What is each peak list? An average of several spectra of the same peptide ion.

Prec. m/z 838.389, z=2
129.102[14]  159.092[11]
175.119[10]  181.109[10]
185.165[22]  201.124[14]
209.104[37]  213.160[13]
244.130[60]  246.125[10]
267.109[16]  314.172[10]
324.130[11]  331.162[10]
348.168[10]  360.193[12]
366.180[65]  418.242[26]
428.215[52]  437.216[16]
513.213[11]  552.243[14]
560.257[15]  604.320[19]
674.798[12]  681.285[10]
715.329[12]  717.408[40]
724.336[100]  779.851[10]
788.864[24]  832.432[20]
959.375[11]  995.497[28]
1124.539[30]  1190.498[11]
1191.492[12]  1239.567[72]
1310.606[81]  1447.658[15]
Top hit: VEHADEYDLWGSRV
ID confidence: high, 99%
Other candidates: -
Theoretical neutral mass: 1674.7638 Da | Share of listed intensity explained: 72% | Order not fixed by the main ion series: G11-R13
Peak labels:
129.102[14] [unknown]  159.092[11] [Imm-W]
175.119[10] [unknown]  181.109[10] [internal-HA-CO]
185.165[22] [unknown]  201.124[14] [a(2)]
209.104[37] [internal-HA]  213.160[13] [unknown]
244.130[60] [unknown]  246.125[10] [unknown]
267.109[16] [internal-EH]  314.172[10] [unknown]
324.130[11] [internal-HAD]  331.162[10] [unknown]
348.168[10] [b(3)-H2O]  360.193[12] [unknown]
366.180[65] [b(3)]  418.242[26] [y(4)]
428.215[52] [unknown]  437.216[16] [b(4)]
513.213[11] [unknown]  552.243[14] [b(5)]
560.257[15] [unknown]  604.320[19] [y(5)]
674.798[12] [unknown]  681.285[10] [b(6)]
715.329[12] [y(12)-H2O(2+)]  717.408[40] [y(6)]
724.336[100] [y(12)(2+)]  779.851[10] [b(13)(2+)]
788.864[24] [y(13)(2+)]  832.432[20] [y(7)]
959.375[11] [b(8)]  995.497[28] [y(8)]
1124.539[30] [y(9)]  1190.498[11] [unknown]
1191.492[12] [unknown]  1239.567[72] [y(10)]
1310.606[81] [y(11)]  1447.658[15] [y(12)]

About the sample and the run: organism=Escherichia coli. Fragmentation technique: HCD.